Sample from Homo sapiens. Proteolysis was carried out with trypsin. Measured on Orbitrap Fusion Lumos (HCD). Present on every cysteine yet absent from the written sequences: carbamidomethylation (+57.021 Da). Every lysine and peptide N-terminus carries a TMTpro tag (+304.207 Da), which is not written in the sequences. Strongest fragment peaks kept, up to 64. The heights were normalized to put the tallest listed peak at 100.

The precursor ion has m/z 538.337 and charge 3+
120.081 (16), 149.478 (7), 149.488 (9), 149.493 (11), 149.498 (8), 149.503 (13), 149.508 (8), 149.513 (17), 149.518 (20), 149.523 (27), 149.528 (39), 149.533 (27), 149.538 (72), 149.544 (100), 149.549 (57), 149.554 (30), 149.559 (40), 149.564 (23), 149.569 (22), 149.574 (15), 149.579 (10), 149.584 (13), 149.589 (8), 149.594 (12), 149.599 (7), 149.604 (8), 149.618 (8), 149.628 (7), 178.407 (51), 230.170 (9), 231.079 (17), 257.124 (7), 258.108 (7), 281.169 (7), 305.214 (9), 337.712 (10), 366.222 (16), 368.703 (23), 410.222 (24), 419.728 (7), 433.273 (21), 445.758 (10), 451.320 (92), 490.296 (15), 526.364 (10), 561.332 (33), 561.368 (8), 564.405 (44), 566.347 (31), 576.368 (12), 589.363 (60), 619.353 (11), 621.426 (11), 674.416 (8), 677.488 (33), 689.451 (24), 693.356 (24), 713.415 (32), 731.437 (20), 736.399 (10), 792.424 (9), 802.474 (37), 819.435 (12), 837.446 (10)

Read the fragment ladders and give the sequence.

The precursor's neutral mass is 1611.989 Da, given m/z 538.337 and charge 3+.

The y ladder begins at 19.018 (water plus a proton) and is read from the C-terminus:
y1 451.320: +432.302 = K(+304.21)
y2 564.405: +113.085 = L/I
y3 677.488: +113.083 = L/I
End of the y ladder to MH+: 935.51 = a gap, not read here

b-ion ladder, read starting at the N-terminus, from a single proton (1.007):
b(n) 433.273: +432.266 = a gap, perhaps Q, or A + G, after taking off the terminal +304.21
b(n) 490.296: +57.023 = G
b(n) 589.363: +99.067 = V
b(n) 736.399: +147.036 = M(+15.99)
b(n) 837.446: +101.047 = T

From b 837.446, y 677.488 and the neutral mass: 99.07 = V

Together the steps give [432.266 Da]GVM[Oxidation]TVLLK, with each open stretch written as its mass. Mass does not tell L from I, so L stands for either.

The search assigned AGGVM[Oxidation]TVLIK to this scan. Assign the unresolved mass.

432.266: [TMTpro]-AG, 432.266 by calculation
Whole peptide: calculated 1611.988 Da, measured 1611.989.

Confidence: 99%
Fragment matches: whole tag (305.214) | b2 (433.273) | y1 (451.320) | b3 (490.296) | a4 (561.368) | y2 (564.405) | b4 (589.363) | y3 (677.488) | b5 (736.399) | b6-H2O (819.435) | b6 (837.446)